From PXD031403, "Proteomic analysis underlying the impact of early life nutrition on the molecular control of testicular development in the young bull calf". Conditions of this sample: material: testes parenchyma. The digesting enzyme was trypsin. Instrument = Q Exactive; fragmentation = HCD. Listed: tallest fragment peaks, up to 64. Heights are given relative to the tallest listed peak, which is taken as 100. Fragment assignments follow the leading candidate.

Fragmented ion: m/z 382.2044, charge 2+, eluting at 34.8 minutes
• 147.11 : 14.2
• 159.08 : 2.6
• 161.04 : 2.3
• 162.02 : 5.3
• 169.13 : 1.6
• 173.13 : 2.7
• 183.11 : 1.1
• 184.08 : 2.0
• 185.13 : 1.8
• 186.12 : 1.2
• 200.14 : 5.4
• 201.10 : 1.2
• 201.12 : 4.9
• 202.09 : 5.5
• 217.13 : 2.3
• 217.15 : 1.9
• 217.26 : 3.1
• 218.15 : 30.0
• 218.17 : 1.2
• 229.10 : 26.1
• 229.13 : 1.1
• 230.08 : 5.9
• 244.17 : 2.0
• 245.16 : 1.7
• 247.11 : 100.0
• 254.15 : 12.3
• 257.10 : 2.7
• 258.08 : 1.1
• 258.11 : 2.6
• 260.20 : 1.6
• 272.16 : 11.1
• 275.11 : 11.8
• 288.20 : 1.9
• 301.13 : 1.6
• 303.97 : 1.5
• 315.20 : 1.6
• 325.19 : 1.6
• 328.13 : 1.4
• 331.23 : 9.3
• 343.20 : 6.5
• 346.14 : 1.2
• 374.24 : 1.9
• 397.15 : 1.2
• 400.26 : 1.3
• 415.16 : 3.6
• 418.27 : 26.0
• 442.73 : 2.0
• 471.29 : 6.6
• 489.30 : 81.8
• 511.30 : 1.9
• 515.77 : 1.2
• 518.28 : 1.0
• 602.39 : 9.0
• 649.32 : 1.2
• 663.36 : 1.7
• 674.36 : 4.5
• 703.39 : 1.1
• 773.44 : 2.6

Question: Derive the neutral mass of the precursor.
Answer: A neutral mass of 762.394 Da follows from (m/z − 1.00728) × 2.

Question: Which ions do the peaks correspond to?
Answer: 147.11 is y1, 260.20 is y2, 331.23 is y3, 418.27 is y4, 489.30 is y5, 245.16 is y5^2, 275.11 is b2, 346.14 is b3, 400.26 is y4-H2O, 201.12 is y4-NH3^2, 471.29 is y5-H2O, 258.08 is b2-NH3, 328.13 is b3-H2O, 415.16 is b4-H2O, 247.11 is a2, 159.08 is int(AS), 185.13 is int(AL), 254.15 is int(SAL-H2O), 272.16 is int(SAL), 343.20 is int(ASAL)

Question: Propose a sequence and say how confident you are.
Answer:
- [-17.0265]-QYASALK - 99%

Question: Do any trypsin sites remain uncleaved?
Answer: Count: 0.